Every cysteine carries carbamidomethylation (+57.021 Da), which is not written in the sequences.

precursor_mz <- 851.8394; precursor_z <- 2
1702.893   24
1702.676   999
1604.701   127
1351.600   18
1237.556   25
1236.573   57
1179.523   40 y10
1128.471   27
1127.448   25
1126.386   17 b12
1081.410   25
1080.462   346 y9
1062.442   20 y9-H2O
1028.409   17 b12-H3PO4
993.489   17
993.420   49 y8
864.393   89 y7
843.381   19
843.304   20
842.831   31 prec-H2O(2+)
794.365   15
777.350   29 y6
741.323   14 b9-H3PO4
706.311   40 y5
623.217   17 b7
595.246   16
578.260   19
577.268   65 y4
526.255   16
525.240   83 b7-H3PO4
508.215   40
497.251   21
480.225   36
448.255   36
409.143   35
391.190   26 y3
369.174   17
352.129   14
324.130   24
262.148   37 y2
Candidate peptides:
  AGS(+79.97)GNGVSESAEWESR | 99%
Calculated monoisotopic mass: 1701.6632 Da | Intensity explained: 36% | Bond coverage: 9 of 15 | Order not shown by the fragments: A1-G6, S15-R16

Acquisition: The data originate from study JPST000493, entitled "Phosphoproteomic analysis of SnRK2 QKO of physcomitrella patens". Recorded for this sample: organism: Physcomitrella patens. Digestion was done with trypsin. The spectra were recorded on TripleTOF 5600.